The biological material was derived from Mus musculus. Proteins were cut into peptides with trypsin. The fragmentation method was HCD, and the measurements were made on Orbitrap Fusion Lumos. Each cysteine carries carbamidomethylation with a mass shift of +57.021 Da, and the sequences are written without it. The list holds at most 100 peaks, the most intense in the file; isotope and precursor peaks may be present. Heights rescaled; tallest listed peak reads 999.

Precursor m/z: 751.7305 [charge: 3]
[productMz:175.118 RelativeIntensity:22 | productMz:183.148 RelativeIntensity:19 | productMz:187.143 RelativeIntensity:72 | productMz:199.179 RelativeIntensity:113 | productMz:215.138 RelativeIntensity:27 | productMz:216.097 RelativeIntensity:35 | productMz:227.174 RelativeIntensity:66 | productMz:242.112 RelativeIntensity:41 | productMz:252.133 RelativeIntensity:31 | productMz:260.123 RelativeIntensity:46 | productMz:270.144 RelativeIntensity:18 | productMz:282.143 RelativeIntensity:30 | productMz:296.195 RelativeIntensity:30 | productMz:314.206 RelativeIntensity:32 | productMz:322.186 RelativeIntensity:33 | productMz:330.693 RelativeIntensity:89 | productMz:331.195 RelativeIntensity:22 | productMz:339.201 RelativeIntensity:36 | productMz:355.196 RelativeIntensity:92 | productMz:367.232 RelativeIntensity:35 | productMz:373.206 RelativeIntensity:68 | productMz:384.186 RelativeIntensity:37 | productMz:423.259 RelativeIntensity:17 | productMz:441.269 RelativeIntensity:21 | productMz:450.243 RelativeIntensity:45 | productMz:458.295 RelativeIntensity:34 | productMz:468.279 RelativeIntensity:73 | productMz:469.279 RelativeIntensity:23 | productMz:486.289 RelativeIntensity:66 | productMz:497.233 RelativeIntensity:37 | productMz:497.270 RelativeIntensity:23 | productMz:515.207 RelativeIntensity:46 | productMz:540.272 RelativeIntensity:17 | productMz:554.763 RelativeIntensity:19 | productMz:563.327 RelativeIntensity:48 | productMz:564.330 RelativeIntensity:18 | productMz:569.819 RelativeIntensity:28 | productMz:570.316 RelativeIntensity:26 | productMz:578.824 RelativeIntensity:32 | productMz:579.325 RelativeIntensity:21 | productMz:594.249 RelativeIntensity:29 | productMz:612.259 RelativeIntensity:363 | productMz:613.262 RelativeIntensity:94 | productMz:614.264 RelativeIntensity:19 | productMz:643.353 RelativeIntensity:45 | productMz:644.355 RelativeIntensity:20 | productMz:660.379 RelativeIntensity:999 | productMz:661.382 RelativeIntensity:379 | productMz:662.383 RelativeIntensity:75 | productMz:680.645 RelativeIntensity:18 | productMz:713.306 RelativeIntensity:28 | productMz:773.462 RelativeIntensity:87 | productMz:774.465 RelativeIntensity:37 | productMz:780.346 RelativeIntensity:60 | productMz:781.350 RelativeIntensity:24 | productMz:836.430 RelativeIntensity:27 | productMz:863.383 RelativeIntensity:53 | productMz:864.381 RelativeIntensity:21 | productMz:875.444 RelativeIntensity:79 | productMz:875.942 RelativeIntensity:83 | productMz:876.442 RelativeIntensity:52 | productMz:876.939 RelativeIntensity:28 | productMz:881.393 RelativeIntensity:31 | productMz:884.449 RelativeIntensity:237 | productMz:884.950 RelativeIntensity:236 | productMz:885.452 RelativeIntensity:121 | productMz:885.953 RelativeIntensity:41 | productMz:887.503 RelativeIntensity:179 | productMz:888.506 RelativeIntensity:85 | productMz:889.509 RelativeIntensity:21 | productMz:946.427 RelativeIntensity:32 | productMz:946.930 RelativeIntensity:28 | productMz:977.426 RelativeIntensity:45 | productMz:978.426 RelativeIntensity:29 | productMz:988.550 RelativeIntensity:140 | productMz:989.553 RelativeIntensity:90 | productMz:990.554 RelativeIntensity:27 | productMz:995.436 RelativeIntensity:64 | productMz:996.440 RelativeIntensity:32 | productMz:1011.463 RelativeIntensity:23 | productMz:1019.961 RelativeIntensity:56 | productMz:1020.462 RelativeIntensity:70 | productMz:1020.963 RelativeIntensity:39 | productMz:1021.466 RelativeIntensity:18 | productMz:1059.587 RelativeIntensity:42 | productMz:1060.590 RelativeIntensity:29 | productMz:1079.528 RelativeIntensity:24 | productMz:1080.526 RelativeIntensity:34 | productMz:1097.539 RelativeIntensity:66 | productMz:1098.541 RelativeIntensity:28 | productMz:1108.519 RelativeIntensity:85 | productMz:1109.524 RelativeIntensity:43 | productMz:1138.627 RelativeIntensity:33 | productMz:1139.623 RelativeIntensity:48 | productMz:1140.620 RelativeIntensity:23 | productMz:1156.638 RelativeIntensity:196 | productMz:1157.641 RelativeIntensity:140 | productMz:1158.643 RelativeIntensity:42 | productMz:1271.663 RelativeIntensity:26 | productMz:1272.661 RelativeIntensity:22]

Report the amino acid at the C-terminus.
Arginine, symbol R.

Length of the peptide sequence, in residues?
Residues: 21.

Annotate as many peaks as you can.
175.118 → y1
322.186 → y2
450.243 → y3
563.327 → y4
660.379 → y5
330.693 → y5^2
773.462 → y6
887.503 → y7
988.550 → y8
1059.587 → y9
1156.638 → y10
578.824 → y10^2
1271.663 → y11
884.449 → y16^2
227.174 → b2
314.206 → b3
486.289 → b5
1097.539 → b11
643.353 → y5-17
1138.627 → y10-18
1139.623 → y10-17
569.819 → y10-18^2
875.444 → y16-18^2
296.195 → b3-18
367.232 → b4-18
468.279 → b5-18
1079.528 → b11-18
199.179 → a2
458.295 → a5
216.097 → int. SQ
242.112 → int. SAT-18
252.133 → int. ATP-18
260.123 → int. SAT
270.144 → int. ATP
282.143 → int. PPS
339.201 → int. PLQ
373.206 → int. LSAT
384.186 → int. PATN
497.233 → int. PPSSQ
497.270 → int. PATNI
515.207 → int. PSSQN[+0.9840]
612.259 → int. PPSSQN[+0.9840]
331.195 → y5^2+i
469.279 → b5-18+i
564.330 → y4+i
570.316 → y10-18^2+i
579.325 → y10^2+i
613.262 → int. PPSSQN[+0.9840]+i
614.264 → int. PPSSQN[+0.9840]+2i
644.355 → y5-17+i
661.382 → y5+i
662.383 → y5+2i
774.465 → y6+i
875.942 → y16-18^2+i
876.442 → y16-18^2+2i
876.939 → y16-18^2+3i
884.950 → y16^2+i
885.452 → y16^2+2i
885.953 → y16^2+3i
888.506 → y7+i
889.509 → y7+2i
989.553 → y8+i
990.554 → y8+2i
1060.590 → y9+i
1098.541 → b11+i
1140.620 → y10-17+i
1157.641 → y10+i
1158.643 → y10+2i
1272.661 → y11+i

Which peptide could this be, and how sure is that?
LLSATPPSSQN[+0.9840]PATNIPLQFR
Confidence: 0.98

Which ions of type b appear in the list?
b2, b3, b5 and b11.

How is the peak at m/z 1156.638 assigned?
What appears at m/z 1156.638 is y10, namely the last 10 residues (PATNIPLQFR), charge 1+.

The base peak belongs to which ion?
The m/z 660.379 peak is y5, meaning the last 5 residues (PLQFR), charge 1+.

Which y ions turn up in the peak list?
y1, y2, y3, y4, y5, y6, y7, y8, y9, y10, y11 and y16.